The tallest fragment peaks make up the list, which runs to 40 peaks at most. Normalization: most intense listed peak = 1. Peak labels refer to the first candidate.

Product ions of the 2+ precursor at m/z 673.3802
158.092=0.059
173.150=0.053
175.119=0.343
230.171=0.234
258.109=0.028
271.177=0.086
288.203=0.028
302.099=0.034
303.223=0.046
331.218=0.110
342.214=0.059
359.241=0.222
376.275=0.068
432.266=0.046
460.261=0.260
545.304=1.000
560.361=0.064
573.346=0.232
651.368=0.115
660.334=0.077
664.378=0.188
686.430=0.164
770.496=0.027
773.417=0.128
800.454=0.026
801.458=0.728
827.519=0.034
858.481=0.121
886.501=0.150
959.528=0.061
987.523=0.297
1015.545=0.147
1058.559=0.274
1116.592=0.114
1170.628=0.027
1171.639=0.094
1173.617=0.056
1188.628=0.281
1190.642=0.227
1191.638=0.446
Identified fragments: 545.304 y5, 801.458 b5, 175.119 y1, 987.523 b7, 1058.559 b8, 460.261 b2, 230.171 cleaved tag, 573.346 b3, 359.241 y3, 664.378 precursor-18^2, 686.430 b4, 886.501 y8, 1015.545 y9, 773.417 y7, 858.481 b6, 331.218 b1, 1171.639 b9, 271.177 y2-17, 660.334 y6, 959.528 a7, 342.214 y3-17, 158.092 y1-17, 303.223 a1, 432.266 a2, 302.099 int(DGE), 288.203 y2, 258.109 int(GEA)
Top hit: (tmt)-TEIIDGEALR
Est. probability: 99%
Modifications: a TMT 6/10/11-plex tag on the N-terminus | Elemental formula: C55[13C]4H101N14[15N]O20 | Precursor error: +0.5 ppm | From protein: Phosphoglycerate dehydrogenase (CHLRE_07g344400v5, A0A2K3DKV5) | Protein positions: 325-334 | Organism: Chlamydomonas reinhardtii | Observed mass: 1344.746 Da | Residues whose order the peaks leave open: none

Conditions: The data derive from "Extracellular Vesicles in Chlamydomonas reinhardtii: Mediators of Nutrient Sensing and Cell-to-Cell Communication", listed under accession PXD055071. Organism(s): Chlamydomonas reinhardtii. The sample: material: extracellular vesicles from culture medium. The digesting enzyme was trypsin. The peptide ions were fragmented by HCD; the mass spectrometer was Orbitrap Fusion.